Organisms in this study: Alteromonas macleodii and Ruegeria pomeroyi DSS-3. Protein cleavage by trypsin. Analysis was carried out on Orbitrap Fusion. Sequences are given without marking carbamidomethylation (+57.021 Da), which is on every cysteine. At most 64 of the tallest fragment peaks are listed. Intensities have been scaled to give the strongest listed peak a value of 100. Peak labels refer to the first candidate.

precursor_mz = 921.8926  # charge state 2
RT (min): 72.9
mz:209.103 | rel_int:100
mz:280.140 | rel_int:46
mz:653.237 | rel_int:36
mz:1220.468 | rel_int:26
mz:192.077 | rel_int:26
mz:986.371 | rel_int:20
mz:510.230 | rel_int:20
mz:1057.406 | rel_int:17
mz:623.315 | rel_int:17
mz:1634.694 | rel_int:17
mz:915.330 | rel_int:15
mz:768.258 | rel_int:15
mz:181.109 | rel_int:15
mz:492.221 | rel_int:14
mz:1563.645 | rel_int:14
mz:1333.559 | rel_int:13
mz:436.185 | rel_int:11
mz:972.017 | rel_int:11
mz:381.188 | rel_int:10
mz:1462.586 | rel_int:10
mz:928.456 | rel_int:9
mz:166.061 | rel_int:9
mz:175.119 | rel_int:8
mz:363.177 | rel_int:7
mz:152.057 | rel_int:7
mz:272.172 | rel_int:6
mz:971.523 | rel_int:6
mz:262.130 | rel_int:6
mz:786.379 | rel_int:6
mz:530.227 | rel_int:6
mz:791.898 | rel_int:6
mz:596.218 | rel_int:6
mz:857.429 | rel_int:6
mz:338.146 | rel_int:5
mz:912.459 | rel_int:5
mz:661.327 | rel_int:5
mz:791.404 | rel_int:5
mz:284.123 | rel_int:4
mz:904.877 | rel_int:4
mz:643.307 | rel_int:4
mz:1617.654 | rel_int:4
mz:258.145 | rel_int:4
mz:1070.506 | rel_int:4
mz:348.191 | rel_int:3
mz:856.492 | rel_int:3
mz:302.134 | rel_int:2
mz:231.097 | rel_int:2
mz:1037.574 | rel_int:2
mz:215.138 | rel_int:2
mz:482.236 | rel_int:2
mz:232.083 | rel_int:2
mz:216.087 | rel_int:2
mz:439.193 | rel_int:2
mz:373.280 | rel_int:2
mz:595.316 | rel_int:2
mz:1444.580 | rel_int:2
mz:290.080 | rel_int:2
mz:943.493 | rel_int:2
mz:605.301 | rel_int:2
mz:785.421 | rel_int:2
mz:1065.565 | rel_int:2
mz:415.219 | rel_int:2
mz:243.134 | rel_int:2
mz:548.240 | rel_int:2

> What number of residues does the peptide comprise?
The peptide is 16 residues long.

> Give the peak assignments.
| m/z | ion |
|---|---|
| 181.109 | a2 |
| 209.103 | b2 |
| 215.138 | internal EI-CO |
| 231.097 | internal TE |
| 243.134 | internal EI |
| 258.145 | y2-H2O |
| 262.130 | b3-H2O |
| 280.140 | b3 |
| 284.123 | internal ATE-H2O |
| 290.080 | internal CE |
| 302.134 | internal ATE |
| 348.191 | internal IYA |
| 363.177 | b4-H2O |
| 381.188 | b4 |
| 415.219 | internal ATEI |
| 436.185 | y3 |
| 439.193 | internal HATE |
| 482.236 | a5 |
| 492.221 | b5-H2O |
| 510.230 | b5 |
| 595.316 | a6 |
| 596.218 | y4 |
| 605.301 | b6-H2O |
| 623.315 | b6 |
| 653.237 | y5 |
| 768.258 | y6 |
| 786.379 | b7 |
| 915.330 | y7 |
| 928.456 | b9 |
| 986.371 | y8 |
| 1057.406 | y9 |
| 1220.468 | y10 |
| 1333.559 | y11 |
| 1444.580 | y12-H2O |
| 1462.586 | y12 |
| 1563.645 | y13 |
| 1617.654 | y14-NH3 |
| 1634.694 | y14 |

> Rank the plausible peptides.
AHATEIYAAFDGCCEK
Probability: 0.99

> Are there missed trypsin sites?
It has none.

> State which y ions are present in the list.
y3, y4, y5, y6, y7, y8, y9, y10, y11, y12, y13 and y14.

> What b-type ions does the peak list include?
b2, b3, b4, b5, b6, b7 and b9.